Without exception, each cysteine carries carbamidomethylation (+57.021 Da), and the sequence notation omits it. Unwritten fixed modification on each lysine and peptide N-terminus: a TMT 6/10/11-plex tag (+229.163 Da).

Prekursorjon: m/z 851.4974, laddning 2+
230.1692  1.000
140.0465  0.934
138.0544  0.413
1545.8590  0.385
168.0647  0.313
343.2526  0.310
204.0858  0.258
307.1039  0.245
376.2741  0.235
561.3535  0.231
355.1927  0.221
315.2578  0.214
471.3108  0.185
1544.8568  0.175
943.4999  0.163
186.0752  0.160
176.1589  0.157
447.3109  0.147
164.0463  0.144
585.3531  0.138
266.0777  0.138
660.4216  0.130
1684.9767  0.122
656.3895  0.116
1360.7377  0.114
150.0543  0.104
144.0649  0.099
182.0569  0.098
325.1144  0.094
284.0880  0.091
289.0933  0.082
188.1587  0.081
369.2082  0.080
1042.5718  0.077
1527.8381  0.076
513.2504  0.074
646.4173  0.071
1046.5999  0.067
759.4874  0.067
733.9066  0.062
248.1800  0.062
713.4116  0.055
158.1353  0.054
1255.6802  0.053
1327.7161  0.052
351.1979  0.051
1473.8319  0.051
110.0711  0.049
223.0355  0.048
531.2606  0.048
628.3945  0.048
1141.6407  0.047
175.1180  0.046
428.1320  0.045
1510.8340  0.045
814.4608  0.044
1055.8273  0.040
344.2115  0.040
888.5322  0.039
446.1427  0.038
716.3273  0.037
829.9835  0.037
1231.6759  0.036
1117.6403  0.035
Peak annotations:
376.2741,y1
447.3109,y2
561.3535,y3
660.4216,y4
759.4874,y5
888.5322,y6
1046.5999,y8
1117.6403,y9
1231.6759,y10
343.2526,b1
471.3108,b2
585.3531,b3
656.3895,b4
713.4116,b5
814.4608,b6
943.4999,b7
1042.5718,b8
1141.6407,b9
1255.6802,b10
315.2578,a1
628.3945,a4
230.1692,cleaved tag
Putative IDs:
1. IQNAGTEVVNAK [0.99]
Elemental formula: C68[13C]8H130N18[15N]2O23
Monoisotopic mass: 1700.9827 Da
Precursor mass error: -1.4 ppm
Matched intensity: 38%
Observed mass: 1700.980 Da
Order not shown by the fragments: none

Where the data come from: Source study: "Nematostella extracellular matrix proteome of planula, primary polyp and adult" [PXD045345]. The sample originates from Nematostella vectensis. The sample: material: decellularized mesoglea (extracellular matrix). The proteins were cleaved with trypsin. Note that the instrument was Q Exactive.